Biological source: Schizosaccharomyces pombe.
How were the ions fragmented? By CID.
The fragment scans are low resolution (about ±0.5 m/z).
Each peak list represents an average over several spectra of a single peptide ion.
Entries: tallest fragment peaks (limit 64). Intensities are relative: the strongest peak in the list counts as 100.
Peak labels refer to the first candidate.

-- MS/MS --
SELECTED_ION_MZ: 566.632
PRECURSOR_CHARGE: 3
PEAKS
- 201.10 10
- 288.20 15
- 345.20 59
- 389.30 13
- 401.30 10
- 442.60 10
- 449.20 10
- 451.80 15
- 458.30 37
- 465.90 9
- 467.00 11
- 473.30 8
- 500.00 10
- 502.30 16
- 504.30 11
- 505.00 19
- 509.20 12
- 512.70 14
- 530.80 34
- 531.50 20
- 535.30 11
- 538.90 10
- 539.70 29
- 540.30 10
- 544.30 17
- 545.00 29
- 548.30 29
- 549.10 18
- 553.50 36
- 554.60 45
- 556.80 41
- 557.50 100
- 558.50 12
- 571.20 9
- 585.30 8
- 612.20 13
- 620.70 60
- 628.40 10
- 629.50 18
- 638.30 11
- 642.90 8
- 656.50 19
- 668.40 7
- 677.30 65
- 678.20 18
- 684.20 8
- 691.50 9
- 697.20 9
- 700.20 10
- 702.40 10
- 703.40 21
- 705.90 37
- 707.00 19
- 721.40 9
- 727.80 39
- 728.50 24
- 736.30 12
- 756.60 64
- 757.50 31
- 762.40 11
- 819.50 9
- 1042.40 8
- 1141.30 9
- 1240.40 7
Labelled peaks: 288.20 is y2 | 345.20 is y3 | 442.60 is b9(2+) or y9-H2O(2+) | 458.30 is y4 | 500.00 is y10(2+) | 540.30 is y5-NH3 | 557.50 is y5 or y11(2+) | 571.20 is b12(2+) | 585.30 is b6 | 620.70 is b13(2+) | 642.90 is y13(2+) | 656.50 is y6 | 668.40 is b14-H2O(2+) | 677.30 is b14(2+) | 700.20 is b7 | 705.90 is b15(2+) | 727.80 is y7 | 762.40 is b16(2+) | 1042.40 is b11 | 1240.40 is b13
Assignment: ANDLGNDPSSAVVIGIR 99%
Modifications: none; Theoretical neutral mass: 1696.8744 Da; Bonds covered: 10 of 16; Source protein: ATP-dependent 6-phosphofructokinase (pfk1, O42938); Species: Schizosaccharomyces pombe